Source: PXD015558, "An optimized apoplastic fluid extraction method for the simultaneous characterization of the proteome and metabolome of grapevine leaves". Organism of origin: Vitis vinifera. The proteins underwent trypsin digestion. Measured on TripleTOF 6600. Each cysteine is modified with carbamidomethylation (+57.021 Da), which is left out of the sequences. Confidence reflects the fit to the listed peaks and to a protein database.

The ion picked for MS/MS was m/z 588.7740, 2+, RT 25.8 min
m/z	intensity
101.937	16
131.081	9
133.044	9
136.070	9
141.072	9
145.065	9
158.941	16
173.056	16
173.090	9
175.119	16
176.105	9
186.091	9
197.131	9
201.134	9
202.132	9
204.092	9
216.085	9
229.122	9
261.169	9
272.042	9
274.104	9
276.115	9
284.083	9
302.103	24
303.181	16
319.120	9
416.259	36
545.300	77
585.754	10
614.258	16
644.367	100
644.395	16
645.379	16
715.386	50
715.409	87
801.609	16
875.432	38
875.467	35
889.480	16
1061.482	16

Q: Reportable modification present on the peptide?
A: Yes, namely deamidation on N1.

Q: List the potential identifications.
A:
#1 N[Deamidated]GECAVELQR | high

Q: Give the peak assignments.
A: 133.044 imm(C(cam)) | 145.065 a2 | 173.056 b2 | 175.119 y1 | 274.104 a3 | 284.083 b3-H2O | 302.103 b3 | 303.181 y2 | 416.259 y3 | 545.300 y4 | 644.367 y5 | 645.379 y5 iso1 | 715.409 y6 | 875.432 y7 | 1061.482 y9